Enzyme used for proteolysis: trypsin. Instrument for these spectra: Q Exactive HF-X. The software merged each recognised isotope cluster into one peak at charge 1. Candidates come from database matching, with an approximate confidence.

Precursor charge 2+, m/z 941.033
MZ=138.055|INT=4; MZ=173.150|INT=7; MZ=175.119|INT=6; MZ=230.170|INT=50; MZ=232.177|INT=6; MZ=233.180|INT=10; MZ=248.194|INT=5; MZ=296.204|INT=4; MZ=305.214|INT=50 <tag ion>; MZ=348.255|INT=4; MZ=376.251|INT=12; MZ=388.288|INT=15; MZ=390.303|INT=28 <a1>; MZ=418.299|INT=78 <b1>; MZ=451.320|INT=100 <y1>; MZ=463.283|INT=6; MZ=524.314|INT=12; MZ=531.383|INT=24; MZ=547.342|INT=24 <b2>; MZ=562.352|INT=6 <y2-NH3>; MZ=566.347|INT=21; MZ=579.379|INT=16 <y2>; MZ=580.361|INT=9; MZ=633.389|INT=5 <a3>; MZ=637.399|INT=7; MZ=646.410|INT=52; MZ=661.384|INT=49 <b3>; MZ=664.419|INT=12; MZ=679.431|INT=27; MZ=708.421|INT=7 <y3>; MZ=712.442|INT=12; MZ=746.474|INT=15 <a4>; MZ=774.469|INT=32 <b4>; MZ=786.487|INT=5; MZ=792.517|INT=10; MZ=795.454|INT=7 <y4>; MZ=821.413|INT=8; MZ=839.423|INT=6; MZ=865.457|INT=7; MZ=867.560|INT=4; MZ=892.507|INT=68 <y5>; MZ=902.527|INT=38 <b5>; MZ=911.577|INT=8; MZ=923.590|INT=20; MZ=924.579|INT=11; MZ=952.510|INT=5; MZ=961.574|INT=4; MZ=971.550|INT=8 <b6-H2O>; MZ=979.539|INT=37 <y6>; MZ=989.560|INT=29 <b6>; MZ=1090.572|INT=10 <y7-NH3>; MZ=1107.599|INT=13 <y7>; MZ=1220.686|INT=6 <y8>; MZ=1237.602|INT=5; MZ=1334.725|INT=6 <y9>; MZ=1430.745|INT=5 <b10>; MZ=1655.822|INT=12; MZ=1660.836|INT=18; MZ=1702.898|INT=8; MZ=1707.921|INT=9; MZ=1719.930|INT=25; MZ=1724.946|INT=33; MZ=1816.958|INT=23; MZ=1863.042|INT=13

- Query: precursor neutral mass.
  1880.051 Da, where the mass equals 2 times (m/z − 1.00728).

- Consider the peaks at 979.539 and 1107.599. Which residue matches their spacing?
  Subtraction gives 128.060, which matches the residue mass of glutamine (Q) (128.059).

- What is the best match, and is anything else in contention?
  [+304.2071]-LENIQSPSEQK[+304.2071] - firm

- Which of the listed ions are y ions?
  y1, y2, y3, y4, y5, y6, y7, y8 and y9.